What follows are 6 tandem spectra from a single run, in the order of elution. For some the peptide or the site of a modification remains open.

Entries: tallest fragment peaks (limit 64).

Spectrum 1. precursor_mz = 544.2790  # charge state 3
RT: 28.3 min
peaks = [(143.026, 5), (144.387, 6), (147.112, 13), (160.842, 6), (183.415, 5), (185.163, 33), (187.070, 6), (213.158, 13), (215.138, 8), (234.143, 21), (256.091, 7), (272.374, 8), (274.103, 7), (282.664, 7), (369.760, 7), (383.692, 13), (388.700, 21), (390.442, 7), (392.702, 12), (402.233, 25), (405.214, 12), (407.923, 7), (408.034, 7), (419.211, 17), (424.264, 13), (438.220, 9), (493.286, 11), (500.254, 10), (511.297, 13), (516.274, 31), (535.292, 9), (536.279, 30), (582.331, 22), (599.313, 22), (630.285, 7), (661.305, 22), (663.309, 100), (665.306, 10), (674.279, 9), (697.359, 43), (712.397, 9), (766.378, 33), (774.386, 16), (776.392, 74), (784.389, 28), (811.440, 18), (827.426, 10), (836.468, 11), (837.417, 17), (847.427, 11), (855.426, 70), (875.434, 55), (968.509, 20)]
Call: [+57.0215]-RPISADSAIM[+15.9949]NPASK - 70%
Assignments:
- y1, 147.112
- internal-AD, 187.070
- y2, 234.143
- internal-SAD-H2O, 256.091
- internal-SAD, 274.103
- b5-H2O++, 282.664
- b7-H2O++, 383.692
- y7++, 388.700
- b7++, 392.702
- y4, 402.233
- b8-H2O++, 419.211
- b3, 424.264
- b4-H2O, 493.286
- b4, 511.297
- y5, 516.274
- b5, 582.331
- y6-CH4SO, 599.313
- y6, 663.309
- b6, 697.359
- y7-CH4SO, 712.397
- b7-H2O, 766.378
- y7, 776.392
- b7, 784.389
- a8, 827.426
- b8-H2O, 837.417
- y8, 847.427
- b8, 855.426
- b9, 968.509

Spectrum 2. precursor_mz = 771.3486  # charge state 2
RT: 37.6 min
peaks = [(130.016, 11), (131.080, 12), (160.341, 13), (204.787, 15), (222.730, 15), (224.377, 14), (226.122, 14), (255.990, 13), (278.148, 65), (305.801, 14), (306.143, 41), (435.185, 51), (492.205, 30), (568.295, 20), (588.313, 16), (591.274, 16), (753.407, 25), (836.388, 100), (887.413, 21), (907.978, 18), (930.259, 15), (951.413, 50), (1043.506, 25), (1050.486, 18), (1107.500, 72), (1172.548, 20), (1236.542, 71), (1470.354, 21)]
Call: [+57.0215]-TFEGVDPQTTSM[+15.9949]R - 35%
Assignments:
- a1, 131.080
- a2, 278.148
- b2, 306.143
- b3, 435.185
- b4, 492.205
- b5, 591.274
- y7, 836.388
- y8-CH4SO, 887.413
- y8, 951.413
- y10-CH4SO, 1043.506
- y9, 1050.486
- y10, 1107.500
- y11-CH4SO, 1172.548
- y11, 1236.542

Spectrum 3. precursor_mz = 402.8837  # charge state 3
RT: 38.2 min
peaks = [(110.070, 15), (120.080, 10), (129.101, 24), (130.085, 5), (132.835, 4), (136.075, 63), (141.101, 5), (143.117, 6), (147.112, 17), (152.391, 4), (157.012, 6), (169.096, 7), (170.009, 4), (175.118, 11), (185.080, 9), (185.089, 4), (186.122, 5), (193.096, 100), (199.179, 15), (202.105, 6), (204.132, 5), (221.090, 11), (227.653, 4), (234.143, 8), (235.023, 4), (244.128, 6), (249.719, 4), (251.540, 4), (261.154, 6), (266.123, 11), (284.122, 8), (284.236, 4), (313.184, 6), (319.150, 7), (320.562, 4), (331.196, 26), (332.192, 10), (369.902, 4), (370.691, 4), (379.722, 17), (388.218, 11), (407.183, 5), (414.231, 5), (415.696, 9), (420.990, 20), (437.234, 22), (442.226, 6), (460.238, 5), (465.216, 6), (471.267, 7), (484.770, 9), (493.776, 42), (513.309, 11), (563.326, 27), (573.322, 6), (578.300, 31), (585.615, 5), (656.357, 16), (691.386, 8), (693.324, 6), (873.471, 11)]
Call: GYLDK[+57.0215]LEPSK - 70%
Assignments:
- y1-H2O, 129.101
- y1-NH3, 130.085
- Imm-Y, 136.075
- y1, 147.112
- internal-PS, 185.089
- a2, 193.096
- b2, 221.090
- y2, 234.143
- y3-H2O, 313.184
- y3, 331.196
- y6++, 379.722
- internal-LDK[+57.0215], 414.231
- y7++, 437.234
- y4-H2O, 442.226
- y4, 460.238
- y8-H2O++, 484.770
- y8++, 493.776
- y5, 573.322
- y7, 873.471

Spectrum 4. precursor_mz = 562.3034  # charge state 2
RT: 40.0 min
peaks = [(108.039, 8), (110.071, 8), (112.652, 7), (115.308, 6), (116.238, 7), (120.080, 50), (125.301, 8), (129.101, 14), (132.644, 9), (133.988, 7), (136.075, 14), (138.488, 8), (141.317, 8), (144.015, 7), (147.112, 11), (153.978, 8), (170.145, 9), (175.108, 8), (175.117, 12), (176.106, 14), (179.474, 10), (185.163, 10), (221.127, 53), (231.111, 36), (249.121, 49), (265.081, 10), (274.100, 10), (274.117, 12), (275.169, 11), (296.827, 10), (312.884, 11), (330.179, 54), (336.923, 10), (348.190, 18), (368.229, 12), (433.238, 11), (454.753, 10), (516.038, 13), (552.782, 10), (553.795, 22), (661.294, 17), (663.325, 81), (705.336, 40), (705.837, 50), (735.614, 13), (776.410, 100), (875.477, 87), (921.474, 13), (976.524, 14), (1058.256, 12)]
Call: no reliable match

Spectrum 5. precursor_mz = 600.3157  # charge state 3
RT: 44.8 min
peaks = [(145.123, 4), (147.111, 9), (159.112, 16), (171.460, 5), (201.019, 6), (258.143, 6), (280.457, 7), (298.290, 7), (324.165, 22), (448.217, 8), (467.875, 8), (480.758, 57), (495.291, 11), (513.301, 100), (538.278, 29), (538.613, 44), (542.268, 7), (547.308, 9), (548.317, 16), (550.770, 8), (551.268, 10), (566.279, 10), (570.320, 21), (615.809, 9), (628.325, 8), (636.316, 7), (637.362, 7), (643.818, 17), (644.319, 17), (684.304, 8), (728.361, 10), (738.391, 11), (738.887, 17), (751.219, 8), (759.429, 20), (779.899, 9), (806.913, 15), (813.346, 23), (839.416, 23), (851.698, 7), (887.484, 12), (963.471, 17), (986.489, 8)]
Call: SVHSLISDFK[+57.0215]DPPTAK - 70%
Assignments:
- y1, 147.111
- a2, 159.112
- b3, 324.165
- internal-DFK[+57.0215], 448.217
- y8++, 480.758
- y5-H2O, 495.291
- y5, 513.301
- y9++, 538.278
- y6, 628.325
- b6, 637.362
- b11++, 643.818
- b11++ 13C, 644.319
- y13++, 738.391
- y13++ 13C, 738.887
- y14++, 806.913
- b8, 839.416
- b9, 986.489

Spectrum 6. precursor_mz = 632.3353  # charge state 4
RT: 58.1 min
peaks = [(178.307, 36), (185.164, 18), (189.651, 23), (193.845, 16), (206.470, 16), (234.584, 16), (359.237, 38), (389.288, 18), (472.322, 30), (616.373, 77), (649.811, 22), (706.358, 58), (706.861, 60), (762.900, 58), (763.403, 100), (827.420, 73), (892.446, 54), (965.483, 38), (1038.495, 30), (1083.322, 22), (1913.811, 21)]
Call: KLDPAQSASREN[+0.9840]LLEEQGSIALR - 60%; KLDPAQ[+0.9840]SASRENLLEEQGSIALR - 25%
Assignments (top candidate):
- y3, 359.237
- y4, 472.322
- y6, 616.373
- b12++, 649.811
- b13++, 706.358
- b13++ 13C, 706.861
- b14++, 762.900
- b14++ 13C, 763.403
- b15++, 827.420

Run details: Sampled organism(s): Homo sapiens. Exploratory study of the proteome of neuromelanin granules and the surrounding substantia nigra tissue, isolated by laser microdissection from post-mortem brains of dementia with Lewy bodies cases and healthy controls. Global label-free data-dependent proteomics was validated by targeted parallel reaction monitoring. Digestion: trypsin. Fragmentation: HCD; instrument: Orbitrap Fusion Lumos.